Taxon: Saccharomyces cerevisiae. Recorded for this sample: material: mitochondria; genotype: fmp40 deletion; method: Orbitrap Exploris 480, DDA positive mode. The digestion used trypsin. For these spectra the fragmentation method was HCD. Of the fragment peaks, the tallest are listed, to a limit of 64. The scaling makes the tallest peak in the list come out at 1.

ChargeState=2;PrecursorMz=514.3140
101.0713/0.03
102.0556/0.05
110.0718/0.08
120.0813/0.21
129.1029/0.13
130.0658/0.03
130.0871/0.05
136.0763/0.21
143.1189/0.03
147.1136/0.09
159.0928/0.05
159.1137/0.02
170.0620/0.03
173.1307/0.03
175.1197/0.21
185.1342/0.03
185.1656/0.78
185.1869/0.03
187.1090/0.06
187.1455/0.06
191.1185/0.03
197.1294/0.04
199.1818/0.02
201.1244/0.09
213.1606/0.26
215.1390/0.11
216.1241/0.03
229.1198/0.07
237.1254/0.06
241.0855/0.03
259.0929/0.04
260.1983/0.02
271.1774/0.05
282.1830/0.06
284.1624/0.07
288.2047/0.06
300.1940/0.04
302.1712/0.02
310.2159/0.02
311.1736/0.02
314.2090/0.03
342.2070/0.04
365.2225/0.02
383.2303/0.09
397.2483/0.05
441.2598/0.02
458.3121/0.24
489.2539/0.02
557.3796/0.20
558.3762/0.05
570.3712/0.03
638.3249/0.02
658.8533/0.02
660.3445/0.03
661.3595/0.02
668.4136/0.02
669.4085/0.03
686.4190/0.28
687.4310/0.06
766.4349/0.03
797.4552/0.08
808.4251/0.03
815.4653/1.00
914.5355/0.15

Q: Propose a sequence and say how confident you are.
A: LVEEVGIIR
Match confidence: 99%
Competing matches: nothing close

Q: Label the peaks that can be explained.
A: 102.06: immonium E, 175.12: y1, 185.17: a2, 201.12: internal-VE-CO, 213.16: b2, 229.12: internal-VE, 259.09: internal-EE, 271.18: y2-NH3, 288.20: y2, 314.21: a3, 342.21: b3, 458.31: y4, 557.38: y5, 668.41: y6-H2O, 686.42: y6, 797.46: y7-H2O, 815.47: y7, 914.54: y8

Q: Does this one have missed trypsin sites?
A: None present.

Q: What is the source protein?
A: Protein SOV1, mitochondrial (SOV1, Q04748), residues 359 to 367.